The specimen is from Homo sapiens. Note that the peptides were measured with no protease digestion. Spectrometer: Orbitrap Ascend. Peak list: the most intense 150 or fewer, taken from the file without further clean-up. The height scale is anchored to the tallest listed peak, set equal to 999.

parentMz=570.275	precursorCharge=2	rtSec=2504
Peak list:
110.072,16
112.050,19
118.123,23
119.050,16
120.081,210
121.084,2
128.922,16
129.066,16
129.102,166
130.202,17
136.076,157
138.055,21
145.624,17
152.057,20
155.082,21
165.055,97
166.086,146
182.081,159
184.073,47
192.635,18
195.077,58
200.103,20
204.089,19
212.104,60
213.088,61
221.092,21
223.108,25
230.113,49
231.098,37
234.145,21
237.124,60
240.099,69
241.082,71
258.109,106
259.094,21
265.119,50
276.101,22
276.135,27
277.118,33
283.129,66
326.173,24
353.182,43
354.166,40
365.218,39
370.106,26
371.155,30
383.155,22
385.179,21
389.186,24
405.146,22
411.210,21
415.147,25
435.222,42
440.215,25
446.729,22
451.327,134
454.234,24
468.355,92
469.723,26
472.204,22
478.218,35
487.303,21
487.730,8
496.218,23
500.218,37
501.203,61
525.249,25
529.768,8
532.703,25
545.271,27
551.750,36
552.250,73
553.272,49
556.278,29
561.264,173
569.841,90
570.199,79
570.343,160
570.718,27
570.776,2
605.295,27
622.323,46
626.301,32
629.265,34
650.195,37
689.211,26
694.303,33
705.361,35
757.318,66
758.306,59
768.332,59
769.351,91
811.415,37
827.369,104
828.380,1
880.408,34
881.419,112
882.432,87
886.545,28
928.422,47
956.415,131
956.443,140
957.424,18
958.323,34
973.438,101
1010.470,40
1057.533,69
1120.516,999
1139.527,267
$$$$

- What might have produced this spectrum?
  QEIM[Oxidation]QEKAF
Match confidence: almost certain

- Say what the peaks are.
  y1 +F 166.086, y2 +A 237.124, y3 +K 365.218, y5 +QE 622.323, y6 +M[Oxidation] 769.351, y6^2+ 385.179, b2 +QE 258.109, b8^2+ 487.730, y5-17 605.295, y6-64 705.361, b2-18 240.099, b2-17 241.082, b3-18 353.182, b3-17 354.166, b4-18 500.218, b4-17 501.203, b5-17 629.265, b6-18 757.318, b6-17 758.306, b8-18 956.443, a2 230.113, p-18^2+ 561.264, int(IM[Oxidation]Q) 389.186, int(M[Oxidation]QE) 405.146, imm F 120.081, imm F isotope 121.084

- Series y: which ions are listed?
  y1, y2, y3, y5 and y6.

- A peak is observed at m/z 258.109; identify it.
  The ion observed at m/z 258.109 is b2. It represents the first 2 residues (QE), charge 1+.